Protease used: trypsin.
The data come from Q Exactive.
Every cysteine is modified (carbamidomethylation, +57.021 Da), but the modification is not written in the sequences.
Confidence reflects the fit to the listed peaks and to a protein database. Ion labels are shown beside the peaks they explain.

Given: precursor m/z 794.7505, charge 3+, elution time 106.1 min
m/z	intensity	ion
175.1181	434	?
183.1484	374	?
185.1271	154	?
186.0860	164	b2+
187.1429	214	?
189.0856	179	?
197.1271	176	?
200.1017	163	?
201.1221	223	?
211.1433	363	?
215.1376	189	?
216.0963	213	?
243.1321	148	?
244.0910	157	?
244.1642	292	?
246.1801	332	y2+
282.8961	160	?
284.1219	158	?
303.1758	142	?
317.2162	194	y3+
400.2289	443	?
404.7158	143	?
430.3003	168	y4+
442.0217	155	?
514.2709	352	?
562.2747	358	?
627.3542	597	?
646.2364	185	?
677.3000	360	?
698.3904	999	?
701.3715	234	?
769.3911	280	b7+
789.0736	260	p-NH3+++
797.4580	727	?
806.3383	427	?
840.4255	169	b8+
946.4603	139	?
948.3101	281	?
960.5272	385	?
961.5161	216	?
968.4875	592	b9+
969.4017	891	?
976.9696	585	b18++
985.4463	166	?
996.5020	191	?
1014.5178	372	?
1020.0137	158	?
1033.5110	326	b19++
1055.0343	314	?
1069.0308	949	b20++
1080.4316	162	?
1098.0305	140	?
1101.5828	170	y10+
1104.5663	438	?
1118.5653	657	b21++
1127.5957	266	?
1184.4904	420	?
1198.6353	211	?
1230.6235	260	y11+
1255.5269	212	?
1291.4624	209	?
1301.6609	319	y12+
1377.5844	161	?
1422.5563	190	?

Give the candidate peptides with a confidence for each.
* GQRANLEAQIAEAEERGELAVK, probability 99%
Looks chimeric with: STPLRDVTGSLASQYEDQMQR (3+), giving 175.1181 y1+ | 189.0856 b2+ | 303.1758 y2+ | 562.2747 y4+ | 677.3000 y5+ | 806.3383 y6+ | 969.4017 y7+ | 1014.5178 b10+ | 1127.5957 b11+ | 1184.4904 y9+ | 1198.6353 b12+ | 1255.5269 y10+